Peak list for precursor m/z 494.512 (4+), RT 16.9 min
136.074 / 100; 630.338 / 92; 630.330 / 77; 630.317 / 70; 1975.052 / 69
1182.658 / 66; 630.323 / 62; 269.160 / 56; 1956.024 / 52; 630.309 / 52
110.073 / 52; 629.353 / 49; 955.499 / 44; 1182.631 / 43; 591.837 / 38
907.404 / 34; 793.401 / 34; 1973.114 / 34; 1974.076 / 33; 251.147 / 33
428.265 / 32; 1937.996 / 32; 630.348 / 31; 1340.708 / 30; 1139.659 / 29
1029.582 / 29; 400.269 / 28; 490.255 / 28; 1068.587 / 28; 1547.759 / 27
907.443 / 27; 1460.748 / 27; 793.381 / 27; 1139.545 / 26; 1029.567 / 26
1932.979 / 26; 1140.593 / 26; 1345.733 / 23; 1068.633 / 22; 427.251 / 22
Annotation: 269.160 -> y2, 1068.587 -> y9, 1182.658 -> y10, 591.837 -> y10²⁺, 1345.733 -> y11, 1460.748 -> y12, 1547.759 -> y13, 428.265 -> b4, 630.323 -> b6, 793.381 -> b7, 907.443 -> b8, 630.330 -> b11-NH3²⁺, 400.269 -> a4, 490.255 -> p-NH3⁴⁺, 110.073 -> imm. H, 136.074 -> imm. Y
Top hit: GRTLSDYNIQKESTLHL
Conf.: fairly high, 90%
Close rivals: none in contention
Modified residues: none; Chemical formula: C85H139N25O29; Monoisotopic mass: 1974.0171 Da; Matched intensity: 43%; Cleavages seen: 6 of 16; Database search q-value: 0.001

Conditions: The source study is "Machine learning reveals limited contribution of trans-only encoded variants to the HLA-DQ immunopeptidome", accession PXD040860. The sample material stems from Homo sapiens. No enzymatic digestion preceded the measurement of these peptides. For these measurements the instrument was TripleTOF 5600.